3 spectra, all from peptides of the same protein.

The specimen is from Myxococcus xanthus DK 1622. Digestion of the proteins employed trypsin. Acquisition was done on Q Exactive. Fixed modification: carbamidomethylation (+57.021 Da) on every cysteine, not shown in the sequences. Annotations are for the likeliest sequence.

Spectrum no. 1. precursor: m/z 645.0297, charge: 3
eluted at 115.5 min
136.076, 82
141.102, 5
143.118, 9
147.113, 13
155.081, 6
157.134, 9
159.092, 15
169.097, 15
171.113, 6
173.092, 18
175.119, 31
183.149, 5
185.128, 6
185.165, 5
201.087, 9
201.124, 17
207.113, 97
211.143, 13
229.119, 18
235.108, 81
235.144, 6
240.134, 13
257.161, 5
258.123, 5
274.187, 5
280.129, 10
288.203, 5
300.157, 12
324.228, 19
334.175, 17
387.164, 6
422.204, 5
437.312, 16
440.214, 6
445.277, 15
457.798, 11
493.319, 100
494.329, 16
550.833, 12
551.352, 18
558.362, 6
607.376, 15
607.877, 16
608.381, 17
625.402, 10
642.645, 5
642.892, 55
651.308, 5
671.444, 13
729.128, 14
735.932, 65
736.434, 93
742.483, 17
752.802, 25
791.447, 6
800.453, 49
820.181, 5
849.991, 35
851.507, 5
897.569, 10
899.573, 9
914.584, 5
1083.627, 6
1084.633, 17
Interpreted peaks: y(1)+ at 175.12, y(7)+ at 914.58, y(7)++ at 457.80, y(8)++ at 493.32, y(9)++ at 550.83, y(10)++ at 607.38, y(11)++ at 642.89, y(12)++ at 735.93, y(13)++ at 800.45, y(14)++ at 849.99, b(2)+ at 235.11, b(3)+ at 334.18, y(7)-NH3+ at 897.57, y(9)-NH3+ at 1083.63, y(13)-H2O++ at 791.45, a(2)+ at 207.11, internal AP-CO at 141.10, internal AL-CO at 157.13, internal AP at 169.10, internal PL-CO at 183.15, internal AL at 185.13, internal VE-CO at 201.12, internal PL at 211.14, internal VE at 229.12, internal WA at 258.12, internal ALD at 300.16, internal PLL at 324.23, internal EWA at 387.16, imm Y at 136.08, imm W at 159.09, y(10)++ M+1 at 607.88, y(10)++ M+2 at 608.38, y(12)++ M+1 at 736.43
Best match: AYVEWALDAPLLFLRR
P(correct): 0.99

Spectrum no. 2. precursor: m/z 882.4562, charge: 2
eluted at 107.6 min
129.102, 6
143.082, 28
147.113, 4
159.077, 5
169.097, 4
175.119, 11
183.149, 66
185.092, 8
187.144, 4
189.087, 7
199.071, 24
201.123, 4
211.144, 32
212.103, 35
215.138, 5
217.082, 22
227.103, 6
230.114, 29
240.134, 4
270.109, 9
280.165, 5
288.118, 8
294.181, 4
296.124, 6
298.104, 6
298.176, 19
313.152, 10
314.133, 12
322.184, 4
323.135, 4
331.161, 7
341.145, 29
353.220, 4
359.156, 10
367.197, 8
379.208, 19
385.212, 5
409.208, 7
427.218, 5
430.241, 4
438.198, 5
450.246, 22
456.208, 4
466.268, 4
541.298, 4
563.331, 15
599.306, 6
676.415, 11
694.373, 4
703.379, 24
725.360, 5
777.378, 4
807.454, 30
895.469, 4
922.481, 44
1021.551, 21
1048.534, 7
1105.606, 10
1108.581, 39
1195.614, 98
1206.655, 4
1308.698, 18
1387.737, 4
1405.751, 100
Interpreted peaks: y(1)+ at 175.12, y(2)+ at 322.18, y(3)+ at 379.21, y(4)+ at 450.25, y(5)+ at 563.33, y(6)+ at 676.42, y(7)+ at 807.45, y(8)+ at 922.48, y(9)+ at 1021.55, y(10)+ at 1108.58, y(11)+ at 1195.61, y(12)+ at 1308.70, y(13)+ at 1405.75, y(13)++ at 703.38, b(2)+ at 143.08, b(3)+ at 230.11, b(4)+ at 359.16, b(5)+ at 456.21, y(13)-H2O+ at 1387.74, y(13)-H2O++ at 694.37, b(3)-H2O+ at 212.10, b(4)-H2O+ at 341.15, b(5)-H2O+ at 438.20, a(4)+ at 331.16, internal AS at 159.08, internal PI-CO at 183.15, internal SE-CO at 189.09, internal SE-H2O at 199.07, internal IS at 201.12, internal PI at 211.14, internal SE at 217.08, internal EP at 227.10, internal ASE-H2O at 270.11, internal PIS-H2O at 280.17, internal ASE at 288.12, internal SEP-H2O at 296.12, internal PIS at 298.18, internal SEP at 314.13, internal SEPI at 427.22, internal PISSVD at 599.31
Best match: AASEPISSVDMLLAGFR
P(correct): 0.99

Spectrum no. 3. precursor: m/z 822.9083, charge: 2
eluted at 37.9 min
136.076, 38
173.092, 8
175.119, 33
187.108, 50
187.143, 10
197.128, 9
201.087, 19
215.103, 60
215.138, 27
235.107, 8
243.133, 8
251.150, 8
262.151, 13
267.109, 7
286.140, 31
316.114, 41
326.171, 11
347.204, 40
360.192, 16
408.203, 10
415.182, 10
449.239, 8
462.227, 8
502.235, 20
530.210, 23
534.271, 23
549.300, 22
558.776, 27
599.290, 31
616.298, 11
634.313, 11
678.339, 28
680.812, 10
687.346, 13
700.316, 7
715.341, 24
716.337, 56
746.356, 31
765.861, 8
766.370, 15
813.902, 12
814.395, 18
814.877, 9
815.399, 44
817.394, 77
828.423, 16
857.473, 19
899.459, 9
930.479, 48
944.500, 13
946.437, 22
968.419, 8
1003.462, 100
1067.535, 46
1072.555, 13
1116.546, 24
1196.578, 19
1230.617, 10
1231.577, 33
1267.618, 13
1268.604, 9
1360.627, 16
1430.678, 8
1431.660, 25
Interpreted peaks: y(1)+ at 175.12, y(3)+ at 347.20, y(4)+ at 462.23, y(5)+ at 599.29, y(6)+ at 746.36, y(7)+ at 817.39, y(8)+ at 930.48, y(9)+ at 1067.54, y(9)++ at 534.27, y(10)+ at 1196.58, y(11)+ at 1267.62, y(11)++ at 634.31, y(12)+ at 1430.68, y(13)++ at 766.37, b(2)+ at 215.14, b(4)+ at 449.24, b(6)+ at 715.34, b(7)+ at 828.42, b(8)+ at 899.46, b(2)-H2O+ at 197.13, b(3)-H2O+ at 360.19, a(2)+ at 187.14, a(6)+ at 687.35, prec-H2O++ at 813.90, prec-NH3++ at 814.40, internal TA at 173.09, internal AE at 201.09, internal YA at 235.11, internal HL at 251.15, internal EH at 267.11, imm Y at 136.08
Best match: LTYAEHLAFHDTAR
P(correct): 0.99
Further peaks fit a co-eluting peptide: DVAEDIGMHESTVSR, 2+, precursor 823.38. Ions: b(2)+ at 215.10, y(2)+ at 262.15, b(3)+ at 286.14, b(4)+ at 415.18, b(5)+ at 530.21, y(5)+ at 549.30, y(6)+ at 678.34, b(7)+ at 700.32, y(7)+ at 815.40, y(8)+ at 946.44, b(9)+ at 968.42, y(9)+ at 1003.46, y(10)+ at 1116.55, y(11)+ at 1231.58, y(13)+ at 1431.66

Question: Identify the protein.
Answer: Glutamate--cysteine ligase (MXAN_5806, Q1D080).

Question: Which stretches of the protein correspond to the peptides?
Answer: AASEPISSVDMLLAGFR (8-24), AYVEWALDAPLLFLRR (256-271), LTYAEHLAFHDTAR (357-370).

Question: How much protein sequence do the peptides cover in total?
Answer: Of the 445 residues in the protein, the peptides cover 47, or 11%.